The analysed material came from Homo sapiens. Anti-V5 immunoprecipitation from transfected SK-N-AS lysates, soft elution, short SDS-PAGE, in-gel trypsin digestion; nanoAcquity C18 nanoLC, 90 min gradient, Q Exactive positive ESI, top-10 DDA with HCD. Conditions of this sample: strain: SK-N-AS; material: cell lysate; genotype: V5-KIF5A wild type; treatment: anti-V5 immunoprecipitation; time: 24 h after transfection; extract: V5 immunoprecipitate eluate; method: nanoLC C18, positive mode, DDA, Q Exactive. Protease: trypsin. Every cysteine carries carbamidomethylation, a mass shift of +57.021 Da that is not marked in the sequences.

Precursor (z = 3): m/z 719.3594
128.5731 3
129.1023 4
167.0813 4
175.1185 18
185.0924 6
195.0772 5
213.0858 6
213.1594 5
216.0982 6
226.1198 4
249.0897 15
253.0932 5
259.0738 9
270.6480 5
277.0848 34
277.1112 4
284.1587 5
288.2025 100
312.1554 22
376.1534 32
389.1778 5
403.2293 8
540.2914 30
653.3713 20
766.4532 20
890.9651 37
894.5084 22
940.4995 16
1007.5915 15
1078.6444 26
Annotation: 175.12 (y(1)) | 288.20 (y(2)) | 403.23 (y(3)) | 540.29 (y(4)) | 270.65 (y(4)++) | 653.37 (y(5)) | 766.45 (y(6)) | 894.51 (y(7)) | 1007.59 (y(8)) | 1078.64 (y(9)) | 890.97 (y(15)++) | 940.50 (y(16)++) | 277.08 (b(2)) | 376.15 (b(3)) | 213.09 (b(2)-CH4SO) | 259.07 (b(2)-H2O) | 312.16 (b(3)-CH4SO) | 249.09 (a(2)) | 216.10 (int. SQ) | 253.09 (int. HD)
ID: M(+15.99)EVSQEDDKALQLLHDIR
Estimated confidence: confident
Modified residues: oxidation on M1 | Formula: C90H150N26O33S | Matched intensity: 91% | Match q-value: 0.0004 | From protein: Citron Rho-interacting kinase (CIT, O14578) | Taxon: Homo sapiens | Measured neutral mass: 2155.056 Da | Order not shown by the fragments: M1-E2, S4-K9